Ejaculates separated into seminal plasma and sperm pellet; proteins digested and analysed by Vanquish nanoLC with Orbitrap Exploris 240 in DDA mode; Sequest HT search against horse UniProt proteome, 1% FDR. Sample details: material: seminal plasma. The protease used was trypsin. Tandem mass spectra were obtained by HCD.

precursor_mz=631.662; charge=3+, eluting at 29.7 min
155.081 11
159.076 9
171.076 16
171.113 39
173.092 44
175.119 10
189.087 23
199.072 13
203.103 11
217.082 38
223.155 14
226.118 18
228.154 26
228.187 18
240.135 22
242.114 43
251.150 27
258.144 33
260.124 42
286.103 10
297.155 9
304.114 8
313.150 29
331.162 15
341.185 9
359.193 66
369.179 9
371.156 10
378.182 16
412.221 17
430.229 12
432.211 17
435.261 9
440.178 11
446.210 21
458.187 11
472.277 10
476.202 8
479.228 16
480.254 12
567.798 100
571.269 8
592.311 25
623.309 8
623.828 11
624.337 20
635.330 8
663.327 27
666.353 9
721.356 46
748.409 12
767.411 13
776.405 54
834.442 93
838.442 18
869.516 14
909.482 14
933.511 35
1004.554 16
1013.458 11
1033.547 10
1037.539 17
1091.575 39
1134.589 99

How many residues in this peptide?
Length: 20 residues.

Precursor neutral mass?
From (m/z − 1.00728) × 3 we get 1891.964 Da.

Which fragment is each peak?
359.193: y3 +PDK, 472.277: y4 +I, 666.353: y6 +GH, 767.411: y7 +T, 838.442: y8 +A, 909.482: y9 +A, 1037.539: y11 +GA, 1134.589: y12 +P, 567.798: y12++, 624.337: y13++ +L, 171.113: b2 +GL, 258.144: b3 +S, 341.185: y3-H2O, 592.311: y5-NH3, 240.135: b3-H2O, 369.179: b4-H2O, 226.118: int PGA, 242.114: int STA-H2O, 260.124: int STA, 286.103: int SES-H2O, 297.155: int PGAA, 304.114: int SES

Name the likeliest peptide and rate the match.
1. GLSESTALPGAAATGHIPDK (confident)

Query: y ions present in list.
y3, y4, y6, y7, y8, y9, y11, y12 and y13.

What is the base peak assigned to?
At m/z 567.798 the ion is y12++, which denotes the last 12 residues (PGAAATGHIPDK), charge 2+.

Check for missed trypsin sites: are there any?
It has none.